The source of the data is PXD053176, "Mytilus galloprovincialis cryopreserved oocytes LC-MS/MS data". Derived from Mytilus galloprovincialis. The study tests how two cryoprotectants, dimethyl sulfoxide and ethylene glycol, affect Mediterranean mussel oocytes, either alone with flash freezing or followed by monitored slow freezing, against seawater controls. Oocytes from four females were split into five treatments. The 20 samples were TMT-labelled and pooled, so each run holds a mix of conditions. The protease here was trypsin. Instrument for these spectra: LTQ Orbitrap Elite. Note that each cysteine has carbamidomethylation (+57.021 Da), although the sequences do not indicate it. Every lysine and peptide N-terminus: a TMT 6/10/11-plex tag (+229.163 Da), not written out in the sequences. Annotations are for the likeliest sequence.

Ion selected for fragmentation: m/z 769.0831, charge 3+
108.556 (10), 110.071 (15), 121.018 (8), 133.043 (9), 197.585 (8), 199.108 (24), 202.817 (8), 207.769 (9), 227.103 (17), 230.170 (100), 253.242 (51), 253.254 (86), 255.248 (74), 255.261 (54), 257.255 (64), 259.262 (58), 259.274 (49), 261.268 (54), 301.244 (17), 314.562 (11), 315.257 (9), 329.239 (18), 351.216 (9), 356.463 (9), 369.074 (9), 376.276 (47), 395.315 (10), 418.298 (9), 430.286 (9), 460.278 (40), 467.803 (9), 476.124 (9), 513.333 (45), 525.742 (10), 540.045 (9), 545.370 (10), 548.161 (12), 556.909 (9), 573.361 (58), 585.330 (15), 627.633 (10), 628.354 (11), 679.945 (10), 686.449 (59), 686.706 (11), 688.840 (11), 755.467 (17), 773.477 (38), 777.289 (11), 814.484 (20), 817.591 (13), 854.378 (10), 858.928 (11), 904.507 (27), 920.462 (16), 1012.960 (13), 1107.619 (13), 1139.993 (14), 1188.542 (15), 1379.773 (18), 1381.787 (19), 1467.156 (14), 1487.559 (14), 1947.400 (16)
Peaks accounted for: [(376.276, "y1 +K"), (513.333, "y2 +H"), (904.507, "y5 +DLY"), (329.239, "b1 +V"), (460.278, "b2 +M"), (573.361, "b3 +L"), (686.449, "b4 +L"), (773.477, "b5 +S"), (755.467, "b5-H2O"), (301.244, "a1"), (545.370, "a3"), (110.071, "imm. H"), (133.043, "imm. C(cam)"), (230.170, "tag ion")]
Possible identities:
- VMLLSCPELEDLYHK - 99%
Mods: only the fixed ones
Chemical formula: C98[13C]8H171N21[15N]2O29S2
Precursor error: +0.5 ppm
Explained intensity: 33%
Bond coverage: 8 of 14
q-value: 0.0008
Organism: Mytilus galloprovincialis
Neutral mass: 2304.227 Da